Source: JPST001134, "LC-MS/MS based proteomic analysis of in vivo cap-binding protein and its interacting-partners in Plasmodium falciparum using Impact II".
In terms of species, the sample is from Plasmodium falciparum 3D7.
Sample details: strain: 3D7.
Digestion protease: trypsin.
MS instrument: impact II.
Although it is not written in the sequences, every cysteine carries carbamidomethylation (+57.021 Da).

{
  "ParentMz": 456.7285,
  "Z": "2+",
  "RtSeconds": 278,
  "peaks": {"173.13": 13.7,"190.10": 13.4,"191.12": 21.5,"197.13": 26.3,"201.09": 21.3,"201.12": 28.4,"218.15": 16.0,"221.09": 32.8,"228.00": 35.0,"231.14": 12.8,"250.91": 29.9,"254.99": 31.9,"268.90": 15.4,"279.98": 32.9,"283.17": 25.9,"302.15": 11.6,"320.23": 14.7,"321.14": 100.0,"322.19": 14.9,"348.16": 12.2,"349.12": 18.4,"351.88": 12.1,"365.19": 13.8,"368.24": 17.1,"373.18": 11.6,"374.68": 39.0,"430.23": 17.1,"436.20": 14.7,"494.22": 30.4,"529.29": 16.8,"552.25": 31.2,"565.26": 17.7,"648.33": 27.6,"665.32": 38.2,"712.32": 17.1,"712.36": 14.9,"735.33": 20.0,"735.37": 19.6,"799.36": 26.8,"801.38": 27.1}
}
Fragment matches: a2 at 173.13 | b2 at 201.12 | y2 at 218.15 | y3-NH3 at 348.16 | y3 at 365.19 | y4-CH4SO at 430.23 | y4 at 494.22 | y5 at 565.26 | y6-CH4SO at 648.33 | y6 at 712.32 | y7 at 799.36
Leading candidate: ISFAEM[Oxidation]AK, near certain
Calculated mass: 911.4423 Da
Mass error: +0.2 ppm
Bonds covered: 6 of 7
Taxon: Plasmodium falciparum
Precursor neutral mass: 911.442 Da
Order not shown by the fragments: A7-K8